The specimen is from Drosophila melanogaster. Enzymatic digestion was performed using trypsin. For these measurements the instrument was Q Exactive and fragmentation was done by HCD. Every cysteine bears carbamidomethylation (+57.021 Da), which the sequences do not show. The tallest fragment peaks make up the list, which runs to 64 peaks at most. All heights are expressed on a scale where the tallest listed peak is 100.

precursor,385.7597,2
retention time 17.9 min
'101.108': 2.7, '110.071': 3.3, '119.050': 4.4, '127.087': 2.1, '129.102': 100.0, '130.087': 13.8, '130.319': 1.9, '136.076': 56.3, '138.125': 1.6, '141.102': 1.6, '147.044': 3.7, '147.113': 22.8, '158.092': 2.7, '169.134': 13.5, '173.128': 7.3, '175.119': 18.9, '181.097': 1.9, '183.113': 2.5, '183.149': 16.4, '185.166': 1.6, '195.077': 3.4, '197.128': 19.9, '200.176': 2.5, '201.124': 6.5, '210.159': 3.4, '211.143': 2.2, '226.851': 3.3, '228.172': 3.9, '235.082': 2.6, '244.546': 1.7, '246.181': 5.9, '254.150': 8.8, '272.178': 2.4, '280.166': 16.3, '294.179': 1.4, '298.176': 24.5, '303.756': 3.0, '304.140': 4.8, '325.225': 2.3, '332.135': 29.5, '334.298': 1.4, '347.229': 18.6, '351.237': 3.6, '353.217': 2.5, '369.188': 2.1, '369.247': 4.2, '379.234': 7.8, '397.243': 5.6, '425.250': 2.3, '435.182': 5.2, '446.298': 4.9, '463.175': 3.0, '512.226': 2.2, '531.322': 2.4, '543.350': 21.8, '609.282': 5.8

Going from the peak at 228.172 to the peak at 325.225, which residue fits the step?
Spacing 97.053 -> proline (P), residue mass 97.053.

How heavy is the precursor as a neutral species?
769.505 Da, obtained as 2 × (m/z − 1.00728).

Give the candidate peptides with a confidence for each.
KVPVTVK, confident

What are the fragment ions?
129.102 → y(1)-H2O
298.176 → internal-PVT
147.113 → y(1)
543.350 → y(5)
347.229 → y(3)
280.166 → internal-PVT-H2O
130.087 → y(1)-NH3
246.181 → y(2)
397.243 → internal-VPVT
446.298 → y(4)
228.172 → b(2)
210.159 → b(2)-H2O
101.108 → a(1)
200.176 → a(2)
272.178 → y(5)^2+
325.225 → b(3)
211.143 → b(2)-NH3

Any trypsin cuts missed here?
Missed after K1; count 1.